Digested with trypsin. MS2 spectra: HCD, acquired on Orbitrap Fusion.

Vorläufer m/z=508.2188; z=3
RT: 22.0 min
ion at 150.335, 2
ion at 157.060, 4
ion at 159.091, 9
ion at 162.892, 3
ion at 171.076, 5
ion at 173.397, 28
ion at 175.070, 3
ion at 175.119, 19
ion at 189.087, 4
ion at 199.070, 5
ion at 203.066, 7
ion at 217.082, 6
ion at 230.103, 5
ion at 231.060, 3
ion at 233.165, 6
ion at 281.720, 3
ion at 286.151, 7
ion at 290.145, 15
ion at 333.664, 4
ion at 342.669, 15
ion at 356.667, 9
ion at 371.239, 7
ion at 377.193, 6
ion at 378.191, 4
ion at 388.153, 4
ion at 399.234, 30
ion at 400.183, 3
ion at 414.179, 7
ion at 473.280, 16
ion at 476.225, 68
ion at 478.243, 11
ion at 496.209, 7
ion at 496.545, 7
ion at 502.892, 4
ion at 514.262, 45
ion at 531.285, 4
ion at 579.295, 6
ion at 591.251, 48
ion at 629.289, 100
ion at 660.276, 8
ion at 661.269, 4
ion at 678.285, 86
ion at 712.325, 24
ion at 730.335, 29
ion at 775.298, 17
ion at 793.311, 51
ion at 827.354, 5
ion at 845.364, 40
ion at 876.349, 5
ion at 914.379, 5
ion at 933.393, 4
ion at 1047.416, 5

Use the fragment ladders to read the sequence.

Precursor (3+) at m/z 508.2188: neutral mass 1521.635 Da.

The y ions, taken from the C-terminus, build up from water plus a proton (19.018):
y1 175.119: +156.101 = R
y2 290.145: +115.026 = D
y3 476.225: +186.080 = W
y4 591.251: +115.026 = D
y5 678.285: +87.034 = S
y6 793.311: +115.026 = D
Last y -> MH+ (whole peptide): 729.33 = a gap of unknown composition

From a start of one proton (1.007), the b ions read from the N-terminal end:
b2 286.151: +285.144 = a gap that could be E + R, or V + W
b3 399.234: +113.083 = L/I
b4 514.262: +115.028 = D
b5 629.289: +115.027 = D
b6 730.335: +101.046 = T
b7 845.364: +115.029 = D
b9 1047.416: +202.052 = a gap that could be D + S
(MH+ - H2O) less the final b ion: 457.22 = a gap of unknown composition

These steps get as far as {285.144}LDDTDSDWDR, leaving the gaps open. Read L as L or I.

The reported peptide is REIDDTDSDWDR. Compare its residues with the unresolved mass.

285.144: RE, 285.144 by calculation
Peptide mass: 1521.633 Da (calculated).

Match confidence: 0.99
Explained peaks:
159.091  Imm-W
175.070  int(DS-CO)
175.119  y1
189.087  int(DT-CO)
199.070  int(DT-H2O)
203.066  int(DS)
217.082  int(DT)
230.103  y3-NH3(2+)
231.060  int(DD)
286.151  b2
290.145  y2
356.667  b6-H2O(2+)
371.239  a3
388.153  y6-H2O(2+)
399.234  b3
414.179  b7-H2O(2+)
476.225  y3
514.262  b4
591.251  y4
629.289  b5
660.276  y5-H2O
678.285  y5
712.325  b6-H2O
730.335  b6
775.298  y6-H2O
793.311  y6
827.354  b7-H2O
845.364  b7
876.349  y7-H2O
914.379  b8-H2O
1047.416  b9